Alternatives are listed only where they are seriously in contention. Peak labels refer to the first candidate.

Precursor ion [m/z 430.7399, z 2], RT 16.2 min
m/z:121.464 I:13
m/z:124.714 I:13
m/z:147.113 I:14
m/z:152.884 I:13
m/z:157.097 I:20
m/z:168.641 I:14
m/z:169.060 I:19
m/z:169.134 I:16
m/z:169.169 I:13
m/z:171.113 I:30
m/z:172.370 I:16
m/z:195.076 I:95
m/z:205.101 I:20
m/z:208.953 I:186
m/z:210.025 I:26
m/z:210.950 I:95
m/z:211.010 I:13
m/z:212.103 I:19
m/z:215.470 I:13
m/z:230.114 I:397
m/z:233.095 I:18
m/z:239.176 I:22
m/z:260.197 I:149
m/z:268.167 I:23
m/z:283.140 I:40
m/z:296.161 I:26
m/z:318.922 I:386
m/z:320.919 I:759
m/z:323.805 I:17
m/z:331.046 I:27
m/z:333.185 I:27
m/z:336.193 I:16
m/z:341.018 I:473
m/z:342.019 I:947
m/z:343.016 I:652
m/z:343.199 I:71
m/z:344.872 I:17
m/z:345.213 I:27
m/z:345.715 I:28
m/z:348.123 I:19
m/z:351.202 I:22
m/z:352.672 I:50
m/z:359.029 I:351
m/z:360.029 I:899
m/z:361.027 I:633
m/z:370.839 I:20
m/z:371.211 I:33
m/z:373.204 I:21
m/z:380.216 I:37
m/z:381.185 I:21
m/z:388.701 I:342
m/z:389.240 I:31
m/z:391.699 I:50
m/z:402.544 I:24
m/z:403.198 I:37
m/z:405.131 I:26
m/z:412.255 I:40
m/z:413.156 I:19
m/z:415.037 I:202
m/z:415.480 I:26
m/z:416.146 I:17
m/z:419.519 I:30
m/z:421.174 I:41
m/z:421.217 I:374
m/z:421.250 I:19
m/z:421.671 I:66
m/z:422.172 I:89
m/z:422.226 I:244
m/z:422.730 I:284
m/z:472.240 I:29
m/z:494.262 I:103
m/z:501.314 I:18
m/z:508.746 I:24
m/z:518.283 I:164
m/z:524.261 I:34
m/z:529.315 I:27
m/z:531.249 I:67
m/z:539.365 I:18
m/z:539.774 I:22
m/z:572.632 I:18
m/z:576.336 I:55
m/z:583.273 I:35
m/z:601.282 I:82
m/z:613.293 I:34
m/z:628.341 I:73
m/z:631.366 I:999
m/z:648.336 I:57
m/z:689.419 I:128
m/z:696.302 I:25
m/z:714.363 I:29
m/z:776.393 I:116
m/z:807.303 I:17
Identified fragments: y1 +K (147.113) | y2 +L (260.197) | y3 +E (389.240) | y4 +E (518.283) | y5 +I (631.366) | y6^2+ +Q (380.216) | b2 +TQ (230.114) | b3 +I (343.199) | b4 +E (472.240) | b5 +E (601.282) | b6 +L (714.363) | y6-H2O^2+ (371.211) | b2-H2O (212.103) | b5-H2O (583.273) | p-NH3^2+ (422.226)
Hits:
* TQIEELK | confident
Formula: C37H65N9O14; Calculated mass: 859.4651 Da; Error: +0.2 ppm; Intensity explained: 21%; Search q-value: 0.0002; Neutral mass: 859.465 Da

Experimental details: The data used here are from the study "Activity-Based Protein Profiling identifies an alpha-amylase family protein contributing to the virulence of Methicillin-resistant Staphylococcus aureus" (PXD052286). The analysed material came from Staphylococcus aureus. The sample: strain: USA300 JE2; material: cells; medium: tryptic soy agar with 100 mM MgCl2; time: 24 h growth; extract: streptavidin enrichment of probe-labelled proteins. Digestion protease: trypsin. Run on LTQ Orbitrap, fragmented with CID.